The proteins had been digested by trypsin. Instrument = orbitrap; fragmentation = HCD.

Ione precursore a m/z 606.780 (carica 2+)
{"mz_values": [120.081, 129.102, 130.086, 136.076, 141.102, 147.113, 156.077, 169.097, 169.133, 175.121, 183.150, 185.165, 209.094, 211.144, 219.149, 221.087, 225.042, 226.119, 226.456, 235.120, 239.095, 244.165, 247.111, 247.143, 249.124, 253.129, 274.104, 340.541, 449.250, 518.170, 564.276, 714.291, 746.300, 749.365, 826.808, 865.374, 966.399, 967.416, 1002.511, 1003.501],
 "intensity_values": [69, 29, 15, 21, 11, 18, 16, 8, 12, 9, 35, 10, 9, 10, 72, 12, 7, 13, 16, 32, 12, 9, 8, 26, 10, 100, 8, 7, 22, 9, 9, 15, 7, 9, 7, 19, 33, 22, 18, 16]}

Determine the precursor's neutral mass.
In daltons, 1211.545, from (m/z − 1.00728) × 2.

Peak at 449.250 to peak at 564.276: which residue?
Observed difference: 115.026. Matching residue: aspartate (D). Residue mass: 115.027.

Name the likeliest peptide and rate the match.
VFTGDEDPVPH
Probability correct: 0.99

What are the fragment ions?
156.077 is y(1) +H; 253.129 is y(2) +P; 449.250 is y(4) +PV; 564.276 is y(5) +D; 865.374 is y(8) +GDE; 247.143 is b(2) +VF; 235.120 is y(2)-H2O; 746.300 is b(7)-H2O; 219.149 is a(2); 249.124 is FT internal; 274.104 is TGD internal; 120.081 is Imm-F

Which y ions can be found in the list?
y1, y2, y4, y5 and y8.